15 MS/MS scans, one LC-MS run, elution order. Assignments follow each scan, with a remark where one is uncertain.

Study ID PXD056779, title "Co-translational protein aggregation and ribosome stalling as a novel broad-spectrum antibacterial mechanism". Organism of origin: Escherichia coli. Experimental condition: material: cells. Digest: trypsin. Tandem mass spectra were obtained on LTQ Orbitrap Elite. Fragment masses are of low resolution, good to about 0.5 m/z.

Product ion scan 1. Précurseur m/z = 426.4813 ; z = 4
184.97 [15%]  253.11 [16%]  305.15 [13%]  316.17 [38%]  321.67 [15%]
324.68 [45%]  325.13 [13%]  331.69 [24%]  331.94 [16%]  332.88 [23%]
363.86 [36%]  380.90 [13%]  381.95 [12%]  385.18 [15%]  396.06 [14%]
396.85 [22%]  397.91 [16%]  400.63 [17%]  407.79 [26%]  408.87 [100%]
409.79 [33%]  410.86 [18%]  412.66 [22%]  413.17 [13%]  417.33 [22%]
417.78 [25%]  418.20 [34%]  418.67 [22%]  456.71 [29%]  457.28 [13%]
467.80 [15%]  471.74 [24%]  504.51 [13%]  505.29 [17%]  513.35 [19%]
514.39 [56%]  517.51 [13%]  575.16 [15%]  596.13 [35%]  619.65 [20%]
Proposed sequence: LRDQYDLHPVYKR
Confidence in the match: firm, 99%
Formula: C77H119N23O21
Calculated monoisotopic mass: 1701.8951 Da
Matched intensity: 18%
Bond coverage: 5 of 12
Taxon: Escherichia coli
Measured neutral mass: 1701.896 Da
Annotated peaks: 456.71 [y(7)^2], 514.39 [y(8)^2], 596.13 [y(9)^2], 385.18 [b(3)], 513.35 [b(4)], 619.65 [b(10)^2]

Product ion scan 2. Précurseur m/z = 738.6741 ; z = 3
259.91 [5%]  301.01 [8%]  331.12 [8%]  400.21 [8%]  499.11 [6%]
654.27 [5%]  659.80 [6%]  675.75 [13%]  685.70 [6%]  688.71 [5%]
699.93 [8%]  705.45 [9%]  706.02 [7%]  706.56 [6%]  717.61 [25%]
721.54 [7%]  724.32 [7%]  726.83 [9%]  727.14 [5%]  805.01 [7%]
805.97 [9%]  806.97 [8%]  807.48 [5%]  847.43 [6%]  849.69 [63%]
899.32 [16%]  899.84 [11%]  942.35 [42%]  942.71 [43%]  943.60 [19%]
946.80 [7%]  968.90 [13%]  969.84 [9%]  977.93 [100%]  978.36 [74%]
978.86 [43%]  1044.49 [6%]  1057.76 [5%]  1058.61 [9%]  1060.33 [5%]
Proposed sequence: VC[+57.0215]ASVSYQQM[+15.9949]HGFSAEQLR
Confidence in the match: firm, 99%
Formula: C93H144N28O31S2
Calculated monoisotopic mass: 2212.9994 Da
Matched intensity: 45%
Bond coverage: 9 of 18
Taxon: Escherichia coli
Measured neutral mass: 2213.000 Da
Annotated peaks: 1044.49 [y(9)], 724.32 [y(12)^2], 805.97 [y(13)^2], 849.69 [y(14)^2], 899.32 [y(15)^2], 942.71 [y(16)^2], 977.93 [y(17)^2], 259.91 [b(2)], 331.12 [b(3)], 654.27 [b(11)^2], 899.84 [b(16)^2], 968.90 [y(17)-H2O^2], 400.21 [b(4)-H2O]

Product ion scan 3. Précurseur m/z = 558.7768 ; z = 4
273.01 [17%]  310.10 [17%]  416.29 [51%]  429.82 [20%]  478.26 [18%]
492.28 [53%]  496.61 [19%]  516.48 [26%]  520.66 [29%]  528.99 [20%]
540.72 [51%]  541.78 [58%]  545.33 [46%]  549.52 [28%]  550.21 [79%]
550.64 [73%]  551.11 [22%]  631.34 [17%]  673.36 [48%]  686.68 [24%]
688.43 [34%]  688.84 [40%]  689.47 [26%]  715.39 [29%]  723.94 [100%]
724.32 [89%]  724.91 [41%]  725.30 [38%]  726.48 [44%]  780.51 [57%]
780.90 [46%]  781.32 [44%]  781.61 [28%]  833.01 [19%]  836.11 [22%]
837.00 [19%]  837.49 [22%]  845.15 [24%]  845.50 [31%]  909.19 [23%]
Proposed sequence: RC[+57.0215]VEQLANWHKELEEYK
Confidence in the match: firm, 99%
Formula: C98H150N28O30S
Calculated monoisotopic mass: 2231.0793 Da
Matched intensity: 29%
Bond coverage: 8 of 16
Taxon: Escherichia coli
Measured neutral mass: 2231.078 Da
Annotated peaks: 310.10 [y(2)], 631.34 [y(9)^2], 688.43 [y(10)^2], 723.94 [y(11)^2], 780.51 [y(12)^2], 520.66 [y(12)^3], 909.19 [y(14)^2], 416.29 [b(3)], 545.33 [b(4)], 673.36 [b(5)], 833.01 [b(13)^2]

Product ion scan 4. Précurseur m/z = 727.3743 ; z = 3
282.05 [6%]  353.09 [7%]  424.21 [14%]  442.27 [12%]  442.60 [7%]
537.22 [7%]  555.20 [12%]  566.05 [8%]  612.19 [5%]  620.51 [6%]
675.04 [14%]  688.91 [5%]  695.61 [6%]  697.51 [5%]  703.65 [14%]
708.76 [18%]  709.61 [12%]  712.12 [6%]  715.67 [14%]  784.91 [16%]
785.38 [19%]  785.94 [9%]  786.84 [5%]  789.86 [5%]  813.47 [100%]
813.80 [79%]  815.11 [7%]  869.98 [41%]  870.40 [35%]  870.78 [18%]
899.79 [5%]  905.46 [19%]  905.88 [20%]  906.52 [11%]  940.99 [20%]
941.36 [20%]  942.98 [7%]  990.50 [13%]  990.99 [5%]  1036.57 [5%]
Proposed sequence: EAVAAIGYPC[+57.0215]IVKPVM[+15.9949]SSSGK
Confidence in the match: good, 90%
Formula: C95H158N24O30S2
Calculated monoisotopic mass: 2179.1017 Da
Matched intensity: 44%
Bond coverage: 6 of 20
Taxon: Escherichia coli
Measured neutral mass: 2179.101 Da
Annotated peaks: 703.65 [y(13)^2], 813.47 [y(15)^2], 869.98 [y(16)^2], 905.88 [y(17)^2], 941.36 [y(18)^2], 990.50 [y(19)^2], 442.27 [b(5)], 555.20 [b(6)], 566.05 [y(11)-H2O^2], 282.05 [b(3)-H2O], 353.09 [b(4)-H2O], 424.21 [b(5)-H2O], 784.91 [y(14)^2 or b(15)^2]

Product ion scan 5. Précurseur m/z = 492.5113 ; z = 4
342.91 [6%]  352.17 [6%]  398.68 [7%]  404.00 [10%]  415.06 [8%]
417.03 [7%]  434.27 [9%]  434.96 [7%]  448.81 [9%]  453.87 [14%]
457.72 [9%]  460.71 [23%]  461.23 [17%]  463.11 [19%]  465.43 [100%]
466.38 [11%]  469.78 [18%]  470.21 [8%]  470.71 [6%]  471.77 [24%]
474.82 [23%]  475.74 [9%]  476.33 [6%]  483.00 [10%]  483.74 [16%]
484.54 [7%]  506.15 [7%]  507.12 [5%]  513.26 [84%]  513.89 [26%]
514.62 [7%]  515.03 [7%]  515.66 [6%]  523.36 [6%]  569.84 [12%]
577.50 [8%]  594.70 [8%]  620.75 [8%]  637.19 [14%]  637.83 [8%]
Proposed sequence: NTHGTGC[+57.0215]TLSAALAALRPR
Confidence in the match: good, 90%
Formula: C81H139N29O26S
Calculated monoisotopic mass: 1966.0167 Da
Matched intensity: 24%
Bond coverage: 3 of 18
Taxon: Escherichia coli
Measured neutral mass: 1966.016 Da
Annotated peaks: 469.78 [y(9)^2], 513.26 [y(10)^2], 569.84 [y(11)^2], 471.77 [b(9)^2], 523.36 [y(4)-H2O]

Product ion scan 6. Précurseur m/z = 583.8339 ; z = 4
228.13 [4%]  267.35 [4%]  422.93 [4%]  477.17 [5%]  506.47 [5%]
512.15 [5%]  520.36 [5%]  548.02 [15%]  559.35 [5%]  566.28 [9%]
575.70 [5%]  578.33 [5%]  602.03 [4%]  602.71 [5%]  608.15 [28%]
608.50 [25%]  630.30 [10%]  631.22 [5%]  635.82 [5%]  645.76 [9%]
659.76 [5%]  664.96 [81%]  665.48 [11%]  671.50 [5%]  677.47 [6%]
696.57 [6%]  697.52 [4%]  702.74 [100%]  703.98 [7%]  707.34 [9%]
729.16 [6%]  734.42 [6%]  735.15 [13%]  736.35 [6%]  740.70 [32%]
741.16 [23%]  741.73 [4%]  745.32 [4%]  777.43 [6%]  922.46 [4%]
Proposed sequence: LPVPAPMAVGAIQTRLVDQSLR
Confidence in the match: good, 90%
Formula: C103H178N30O29S
Calculated monoisotopic mass: 2331.3097 Da
Matched intensity: 31%
Bond coverage: 5 of 21
Taxon: Escherichia coli
Measured neutral mass: 2331.306 Da
Annotated peaks: 608.15 [y(10)^2], 664.96 [y(11)^2], 729.16 [y(13)^2], 740.70 [y(21)^3], 777.43 [b(8)], 559.35 [b(12)^2]

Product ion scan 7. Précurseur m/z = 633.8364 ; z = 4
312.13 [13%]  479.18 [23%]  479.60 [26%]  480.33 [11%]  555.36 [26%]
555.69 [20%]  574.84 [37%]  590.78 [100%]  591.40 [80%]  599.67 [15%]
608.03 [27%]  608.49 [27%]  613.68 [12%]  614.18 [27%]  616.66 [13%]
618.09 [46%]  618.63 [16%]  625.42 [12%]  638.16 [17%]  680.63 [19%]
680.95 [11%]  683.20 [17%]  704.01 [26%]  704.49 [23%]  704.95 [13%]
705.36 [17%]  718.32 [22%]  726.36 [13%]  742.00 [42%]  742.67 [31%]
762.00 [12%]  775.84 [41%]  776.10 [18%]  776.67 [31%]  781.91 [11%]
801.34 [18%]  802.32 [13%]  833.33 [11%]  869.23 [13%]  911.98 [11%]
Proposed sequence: TAHIALM[+15.9949]DIDPTRLEESHIVVR
Confidence in the match: good, 90%
Formula: C109H182N32O35S
Calculated monoisotopic mass: 2531.3166 Da
Matched intensity: 17%
Bond coverage: 6 of 21
Taxon: Escherichia coli
Measured neutral mass: 2531.316 Da
Annotated peaks: 718.32 [y(12)^2], 775.84 [y(13)^2], 680.63 [y(17)^3], 742.00 [y(19)^3], 869.23 [b(8)], 911.98 [b(16)^2], 726.36 [b(13)^2 or a(7)]

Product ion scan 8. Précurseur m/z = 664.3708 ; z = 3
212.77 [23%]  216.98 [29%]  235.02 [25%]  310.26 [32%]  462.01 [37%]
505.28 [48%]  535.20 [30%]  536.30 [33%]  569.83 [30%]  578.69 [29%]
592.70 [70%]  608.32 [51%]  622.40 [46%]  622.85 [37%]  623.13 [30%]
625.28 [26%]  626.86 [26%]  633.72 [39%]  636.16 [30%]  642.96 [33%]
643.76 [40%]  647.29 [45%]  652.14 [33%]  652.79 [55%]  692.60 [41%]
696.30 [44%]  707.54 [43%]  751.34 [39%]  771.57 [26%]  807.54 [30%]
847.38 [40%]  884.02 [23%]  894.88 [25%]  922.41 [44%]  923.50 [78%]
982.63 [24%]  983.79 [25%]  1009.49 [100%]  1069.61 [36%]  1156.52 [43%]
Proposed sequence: VKAPVIVQFSNGGASFIAGK via the M+1 peak
Confidence in the match: fair, 80%
Measured neutral mass: 1990.091 Da (M+1 peak)
Annotated peaks: 622.40 [y(6)], 807.54 [y(9)], 578.69 [y(12)^2], 608.32 [b(6)], 707.54 [b(7)], 982.63 [b(9)], 1069.61 [b(10)], 592.70 [b(11)^2], 922.41 [b(19)^2], 625.28 [y(19)-H2O^3], 535.20 [y(5) or b(10)^2]

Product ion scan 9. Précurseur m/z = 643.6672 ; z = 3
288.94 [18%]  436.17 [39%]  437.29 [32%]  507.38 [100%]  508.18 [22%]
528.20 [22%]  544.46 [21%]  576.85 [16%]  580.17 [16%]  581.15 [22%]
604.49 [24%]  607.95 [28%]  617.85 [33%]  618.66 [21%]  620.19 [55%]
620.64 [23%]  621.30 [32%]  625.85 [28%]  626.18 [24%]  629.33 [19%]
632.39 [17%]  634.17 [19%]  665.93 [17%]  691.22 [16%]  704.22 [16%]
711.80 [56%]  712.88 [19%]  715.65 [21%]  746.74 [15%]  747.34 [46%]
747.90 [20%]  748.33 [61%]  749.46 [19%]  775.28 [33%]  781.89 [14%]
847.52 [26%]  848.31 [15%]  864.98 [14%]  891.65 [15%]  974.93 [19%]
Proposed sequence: AYKTDPTSAFGGIIAFNR
Confidence in the match: good, 90%
Formula: C88H133N23O26
Calculated monoisotopic mass: 1927.9792 Da
Matched intensity: 31%
Bond coverage: 4 of 17
Taxon: Escherichia coli
Measured neutral mass: 1927.980 Da
Annotated peaks: 436.17 [y(3)], 507.38 [y(4)], 847.52 [y(8)], 576.85 [y(11)^2], 711.80 [b(14)^2], 747.34 [b(15)^2], 620.19 [y(5) or y(17)^3]

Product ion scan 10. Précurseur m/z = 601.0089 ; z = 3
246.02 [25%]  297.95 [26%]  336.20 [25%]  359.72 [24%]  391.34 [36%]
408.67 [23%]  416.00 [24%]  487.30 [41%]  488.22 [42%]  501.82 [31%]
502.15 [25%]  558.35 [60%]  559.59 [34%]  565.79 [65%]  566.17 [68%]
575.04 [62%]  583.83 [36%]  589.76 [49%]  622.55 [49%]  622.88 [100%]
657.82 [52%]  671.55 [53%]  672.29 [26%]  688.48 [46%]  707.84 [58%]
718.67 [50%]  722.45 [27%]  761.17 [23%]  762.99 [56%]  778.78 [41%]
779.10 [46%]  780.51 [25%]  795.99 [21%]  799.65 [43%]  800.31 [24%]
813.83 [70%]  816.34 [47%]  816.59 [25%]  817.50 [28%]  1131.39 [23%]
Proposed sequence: KIFADLGAWQIAQLAR
Confidence in the match: firm, 99%
Formula: C84H133N23O21
Calculated monoisotopic mass: 1800.0046 Da
Matched intensity: 41%
Bond coverage: 9 of 15
Taxon: Escherichia coli
Measured neutral mass: 1800.005 Da
Annotated peaks: 246.02 [y(2)], 487.30 [y(4)], 558.35 [y(5)], 799.65 [y(7)], 780.51 [y(14)^2], 688.48 [b(6)], 816.34 [b(8)], 408.67 [b(8)^2], 501.82 [b(9)^2], 566.17 [b(10)^2], 622.55 [b(11)^2], 657.82 [b(12)^2], 778.78 [b(14)^2], 813.83 [b(15)^2], 671.55 [y(6) or y(12)^2]

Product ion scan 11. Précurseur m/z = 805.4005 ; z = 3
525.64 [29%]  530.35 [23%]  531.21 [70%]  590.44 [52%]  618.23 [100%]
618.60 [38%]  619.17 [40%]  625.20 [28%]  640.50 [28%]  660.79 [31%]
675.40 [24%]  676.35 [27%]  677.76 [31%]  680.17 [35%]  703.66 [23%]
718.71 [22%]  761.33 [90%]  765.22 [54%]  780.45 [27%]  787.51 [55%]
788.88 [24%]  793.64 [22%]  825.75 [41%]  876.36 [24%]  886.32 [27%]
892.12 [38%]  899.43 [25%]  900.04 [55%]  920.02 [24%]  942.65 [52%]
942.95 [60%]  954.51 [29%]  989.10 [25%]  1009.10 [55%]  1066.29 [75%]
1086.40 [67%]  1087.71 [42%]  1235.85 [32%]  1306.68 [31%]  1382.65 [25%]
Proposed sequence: LEFGLYKGEVVLGDEFSPDGSR
Confidence in the match: good, 90%
Formula: C109H164N26O36
Calculated monoisotopic mass: 2413.1802 Da
Matched intensity: 48%
Bond coverage: 8 of 21
Taxon: Escherichia coli
Measured neutral mass: 2413.180 Da
Annotated peaks: 531.21 [y(5)], 618.23 [y(6)], 765.22 [y(7)], 1009.10 [y(9)], 1066.29 [y(10)], 590.44 [y(11)^2], 1086.40 [y(20)^2], 618.60 [b(11)^2], 703.66 [b(13)^2], 761.33 [b(14)^2], 825.75 [b(15)^2], 899.43 [b(16)^2], 942.95 [b(17)^2], 876.36 [y(8)-H2O]

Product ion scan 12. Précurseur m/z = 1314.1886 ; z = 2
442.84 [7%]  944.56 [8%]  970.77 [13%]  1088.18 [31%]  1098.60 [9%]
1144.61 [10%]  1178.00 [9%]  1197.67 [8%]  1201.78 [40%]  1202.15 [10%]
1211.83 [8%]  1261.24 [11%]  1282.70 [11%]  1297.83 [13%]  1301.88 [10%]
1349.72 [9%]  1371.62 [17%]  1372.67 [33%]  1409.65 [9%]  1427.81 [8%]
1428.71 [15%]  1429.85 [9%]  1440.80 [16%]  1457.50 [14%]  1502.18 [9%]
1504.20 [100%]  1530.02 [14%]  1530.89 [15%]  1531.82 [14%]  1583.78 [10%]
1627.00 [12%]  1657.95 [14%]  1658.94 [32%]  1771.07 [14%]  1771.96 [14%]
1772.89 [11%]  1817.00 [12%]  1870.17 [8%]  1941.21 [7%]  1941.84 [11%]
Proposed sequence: SEGWNIAVLGATGAVGEALLETLAER
Confidence in the match: good, 90%
Formula: C115H187N31O39
Calculated monoisotopic mass: 2626.3602 Da
Matched intensity: 38%
Bond coverage: 11 of 25
Taxon: Escherichia coli
Measured neutral mass: 2626.363 Da
Annotated peaks: 944.56 [y(8)], 1144.61 [y(10)], 1201.78 [y(11)], 1371.62 [y(13)], 1428.71 [y(14)], 1530.02 [y(15)], 1657.95 [y(17)], 1771.07 [y(18)], 1870.17 [y(19)], 1941.21 [y(20)], 1178.00 [y(23)^2], 970.77 [b(9)], 1098.60 [b(11)], 1282.70 [y(12)-H2O], 1583.78 [y(16)-NH3], 1429.85 [y(14)+i], 1530.89 [y(15)+i], 1771.96 [y(18)+i]

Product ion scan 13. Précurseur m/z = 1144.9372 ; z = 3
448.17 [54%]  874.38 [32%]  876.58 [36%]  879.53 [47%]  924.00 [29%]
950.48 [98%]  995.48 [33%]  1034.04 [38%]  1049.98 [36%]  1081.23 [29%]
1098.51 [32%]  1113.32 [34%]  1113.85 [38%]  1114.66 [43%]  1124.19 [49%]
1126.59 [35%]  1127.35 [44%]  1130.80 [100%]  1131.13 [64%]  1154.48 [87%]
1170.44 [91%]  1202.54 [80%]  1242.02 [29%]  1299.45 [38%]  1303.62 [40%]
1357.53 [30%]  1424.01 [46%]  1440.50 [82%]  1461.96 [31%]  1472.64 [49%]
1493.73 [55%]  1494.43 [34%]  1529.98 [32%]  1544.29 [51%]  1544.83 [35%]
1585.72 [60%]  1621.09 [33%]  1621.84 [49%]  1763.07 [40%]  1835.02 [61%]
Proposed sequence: ILIVEDDTLLLQGLILAAQTEGYAC[+57.0215]DGVTTAR
Confidence in the match: good, 90%
Formula: C150H250N38O51S
Calculated monoisotopic mass: 3431.7858 Da
Matched intensity: 42%
Bond coverage: 13 of 31
Taxon: Escherichia coli
Measured neutral mass: 3431.790 Da
Annotated peaks: 448.17 [y(4)], 879.53 [y(8)], 950.48 [y(9)], 1113.32 [y(10)], 1170.44 [y(11)], 1299.45 [y(12)], 1034.04 [y(20)^2], 1098.51 [y(21)^2], 1154.48 [y(22)^2], 1424.01 [b(13)], 1763.07 [b(16)], 1242.02 [b(23)^2], 1357.53 [b(25)^2], 1493.73 [b(28)^2], 1544.29 [b(29)^2], 1621.09 [b(31)-H2O^2]

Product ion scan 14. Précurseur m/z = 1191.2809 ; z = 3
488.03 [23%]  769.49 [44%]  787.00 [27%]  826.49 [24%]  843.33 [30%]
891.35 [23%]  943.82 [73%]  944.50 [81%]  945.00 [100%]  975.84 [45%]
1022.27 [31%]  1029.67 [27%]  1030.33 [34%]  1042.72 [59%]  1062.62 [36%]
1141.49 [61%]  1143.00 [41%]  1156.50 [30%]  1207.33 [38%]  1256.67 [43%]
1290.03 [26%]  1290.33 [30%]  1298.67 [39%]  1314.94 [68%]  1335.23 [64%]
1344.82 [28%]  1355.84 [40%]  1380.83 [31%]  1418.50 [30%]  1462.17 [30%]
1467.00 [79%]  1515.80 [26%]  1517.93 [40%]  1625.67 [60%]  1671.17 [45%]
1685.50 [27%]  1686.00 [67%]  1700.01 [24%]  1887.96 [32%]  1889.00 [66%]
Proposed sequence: GWVPDGAIHAIADVLGIPASDVEGVATFYSQIFR
Confidence in the match: tentative, 60%
Measured neutral mass: 3570.821 Da
Annotated peaks: 943.82 [y(17)^2], 1515.80 [b(15)], 787.00 [b(16)^2], 1686.00 [b(17)], 843.33 [b(17)^2], 1143.00 [b(23)^2], 1462.17 [b(29)^2], 1625.67 [b(32)^2]

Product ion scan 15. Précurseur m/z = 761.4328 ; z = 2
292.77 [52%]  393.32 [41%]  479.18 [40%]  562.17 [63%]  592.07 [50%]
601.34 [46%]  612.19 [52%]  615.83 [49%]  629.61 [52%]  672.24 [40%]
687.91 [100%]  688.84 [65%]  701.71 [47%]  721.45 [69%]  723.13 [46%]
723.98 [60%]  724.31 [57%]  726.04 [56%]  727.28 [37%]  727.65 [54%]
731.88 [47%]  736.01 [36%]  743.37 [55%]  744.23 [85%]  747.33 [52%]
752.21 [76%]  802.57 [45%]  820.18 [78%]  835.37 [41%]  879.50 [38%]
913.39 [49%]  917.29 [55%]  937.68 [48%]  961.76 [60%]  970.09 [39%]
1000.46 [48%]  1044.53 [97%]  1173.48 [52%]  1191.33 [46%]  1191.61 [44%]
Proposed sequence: LFLNSLLELFLAE
Confidence in the match: fair, 70%
Measured neutral mass: 1520.851 Da
Annotated peaks: 479.18 [y(4)], 592.07 [y(5)], 721.45 [y(6)], 752.21 [precursor-H2O^2]